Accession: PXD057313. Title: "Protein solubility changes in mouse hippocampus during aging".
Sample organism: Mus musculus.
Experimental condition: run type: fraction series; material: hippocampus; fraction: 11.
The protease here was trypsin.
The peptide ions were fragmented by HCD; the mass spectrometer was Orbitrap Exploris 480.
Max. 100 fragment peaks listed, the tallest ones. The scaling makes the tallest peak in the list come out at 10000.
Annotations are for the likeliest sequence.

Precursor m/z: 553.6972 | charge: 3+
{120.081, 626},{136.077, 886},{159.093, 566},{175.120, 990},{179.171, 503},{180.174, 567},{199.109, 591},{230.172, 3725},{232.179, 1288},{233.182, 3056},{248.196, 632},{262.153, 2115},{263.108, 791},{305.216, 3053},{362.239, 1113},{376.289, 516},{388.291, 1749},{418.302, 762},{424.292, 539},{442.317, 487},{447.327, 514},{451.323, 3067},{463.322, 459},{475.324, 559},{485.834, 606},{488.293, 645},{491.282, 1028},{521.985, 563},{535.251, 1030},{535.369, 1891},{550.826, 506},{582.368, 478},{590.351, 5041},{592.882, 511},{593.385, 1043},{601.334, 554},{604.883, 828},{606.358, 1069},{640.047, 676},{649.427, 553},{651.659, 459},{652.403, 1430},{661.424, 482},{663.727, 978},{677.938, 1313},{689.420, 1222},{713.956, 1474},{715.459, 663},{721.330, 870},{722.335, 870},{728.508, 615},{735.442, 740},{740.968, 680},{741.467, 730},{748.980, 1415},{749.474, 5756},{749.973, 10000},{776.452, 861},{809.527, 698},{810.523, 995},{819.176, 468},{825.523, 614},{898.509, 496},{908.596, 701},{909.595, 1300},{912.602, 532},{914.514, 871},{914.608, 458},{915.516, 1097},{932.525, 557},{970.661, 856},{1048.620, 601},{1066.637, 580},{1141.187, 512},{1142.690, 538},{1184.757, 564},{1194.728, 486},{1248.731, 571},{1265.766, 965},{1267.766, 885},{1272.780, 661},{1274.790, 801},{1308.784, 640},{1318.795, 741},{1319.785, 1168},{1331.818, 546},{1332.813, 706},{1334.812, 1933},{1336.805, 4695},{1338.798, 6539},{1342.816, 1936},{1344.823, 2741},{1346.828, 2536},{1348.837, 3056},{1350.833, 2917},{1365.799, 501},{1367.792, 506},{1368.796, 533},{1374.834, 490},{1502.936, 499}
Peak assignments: 451.323 (y1 +K[+304.2071]) | 442.317 (y2(2+) +K[+304.2071]) | 970.661 (y3 +S) | 485.834 (y3(2+)) | 535.369 (y4(2+) +V) | 1184.757 (y5 +D) | 592.882 (y5(2+)) | 649.427 (y6(2+) +I) | 362.239 (b1 +[+304.2071]-G) | 475.324 (b2 +I) | 590.351 (b3 +D) | 689.420 (b4 +V) | 776.452 (b5 +S) | 604.883 (b6(2+) +K[+304.2071]) | 447.327 (a2) | 661.424 (a4) | 305.216 (cleaved tag)
Best hit: [+304.2071]-GIDVSK[+304.2071]K[+304.2071]
Probability correct: 0.90
Formula: C56[13C]21H134N12[15N]6O20; Matched intensity: 18%; Backbone bonds with an ion: 6 of 6; Source protein: SH3 domain-containing kinase-binding protein 1 (Sh3kbp1, Q8R550); Residues: 570-576; Observed mass: 1658.070 Da